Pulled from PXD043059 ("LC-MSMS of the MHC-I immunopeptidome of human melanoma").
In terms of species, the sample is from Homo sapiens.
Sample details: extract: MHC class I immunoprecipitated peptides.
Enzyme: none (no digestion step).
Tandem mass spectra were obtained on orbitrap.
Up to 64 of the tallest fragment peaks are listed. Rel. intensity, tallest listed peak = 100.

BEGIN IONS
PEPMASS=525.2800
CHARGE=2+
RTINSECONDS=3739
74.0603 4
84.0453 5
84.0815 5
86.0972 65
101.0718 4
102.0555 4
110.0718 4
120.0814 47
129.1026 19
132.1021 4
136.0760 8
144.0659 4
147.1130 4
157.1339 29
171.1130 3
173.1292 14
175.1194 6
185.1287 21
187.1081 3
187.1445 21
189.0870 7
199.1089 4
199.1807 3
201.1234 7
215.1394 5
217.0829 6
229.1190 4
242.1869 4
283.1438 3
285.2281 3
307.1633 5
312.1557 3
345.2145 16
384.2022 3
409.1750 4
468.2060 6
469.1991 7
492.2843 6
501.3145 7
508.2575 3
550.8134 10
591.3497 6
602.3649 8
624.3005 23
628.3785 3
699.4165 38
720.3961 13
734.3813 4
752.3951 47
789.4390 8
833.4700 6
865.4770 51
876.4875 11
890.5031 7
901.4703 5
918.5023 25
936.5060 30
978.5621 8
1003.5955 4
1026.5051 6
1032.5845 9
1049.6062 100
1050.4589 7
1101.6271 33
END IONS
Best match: DTIEVFPTK (firm)
Modifications: none; Elemental formula: C48H76N10O16; Calculated monoisotopic mass: 1048.5441 Da; Precursor mass error: +1.3 ppm; Intensity explained: 26%; Backbone bonds with an ion: 6 of 8; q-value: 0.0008; Protein: Alpha/beta hydrolase domain-containing protein 17A (ABHD17A, Q96GS6); Protein positions: 84-92; Organism: Homo sapiens
Matched peaks:
74.06  Imm-T
84.05  Imm-E-H2O
84.08  Imm-K-NH3
86.10  Imm-L/I
102.06  Imm-E
120.08  Imm-F
129.10  y(1)-H2O
147.11  y(1)
189.09  a(2)
217.08  b(2)
312.16  b(3)-H2O
345.21  y(3)
492.28  y(4)
591.35  y(5)
720.40  y(6)
833.47  y(7)